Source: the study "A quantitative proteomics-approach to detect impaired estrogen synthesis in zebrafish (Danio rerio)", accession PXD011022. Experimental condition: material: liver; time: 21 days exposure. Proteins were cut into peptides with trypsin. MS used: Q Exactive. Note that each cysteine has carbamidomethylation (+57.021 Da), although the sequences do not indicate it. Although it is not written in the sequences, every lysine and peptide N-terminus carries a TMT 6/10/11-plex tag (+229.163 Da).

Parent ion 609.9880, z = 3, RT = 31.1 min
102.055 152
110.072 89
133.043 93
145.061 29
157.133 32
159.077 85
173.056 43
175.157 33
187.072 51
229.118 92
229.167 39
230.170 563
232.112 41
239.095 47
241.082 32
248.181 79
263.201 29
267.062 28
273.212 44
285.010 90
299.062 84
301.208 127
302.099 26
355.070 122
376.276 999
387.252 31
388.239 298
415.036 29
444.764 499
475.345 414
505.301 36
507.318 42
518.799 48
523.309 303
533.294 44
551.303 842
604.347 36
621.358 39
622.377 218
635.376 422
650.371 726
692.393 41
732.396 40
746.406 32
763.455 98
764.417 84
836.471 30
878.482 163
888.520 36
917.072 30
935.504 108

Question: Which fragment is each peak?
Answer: y1 = 376.28 | y2 = 475.35 | y3 = 635.38 | y4 = 764.42 | b1 = 301.21 | b2 = 388.24 | b3 = 551.30 | b4 = 650.37 | b5 = 763.46 | b6 = 878.48 | b7 = 935.50 | y4-H2O = 746.41 | b3-H2O = 533.29 | a1 = 273.21 | a3 = 523.31 | a4 = 622.38 | DG-CO internal = 145.06 | GE-CO internal = 159.08 | DG internal = 173.06 | GE internal = 187.07 | ID internal = 229.12 | DGE internal = 302.10 | immonium E = 102.06 | immonium C(cam) = 133.04 | cleaved tag = 230.17

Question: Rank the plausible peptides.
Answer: {"ASYVIDGEECVK": "secure"}

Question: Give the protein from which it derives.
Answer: Complement C3 (c3a.2, Q3MU74), residues 707 to 718 (not unique: other genes encoding it, 1).

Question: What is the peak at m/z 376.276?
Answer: The peak at m/z 376.276 belongs to y1, i.e. the last residue (K), charge 1+.

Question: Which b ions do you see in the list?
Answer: b1, b2, b3, b4, b5, b6 and b7.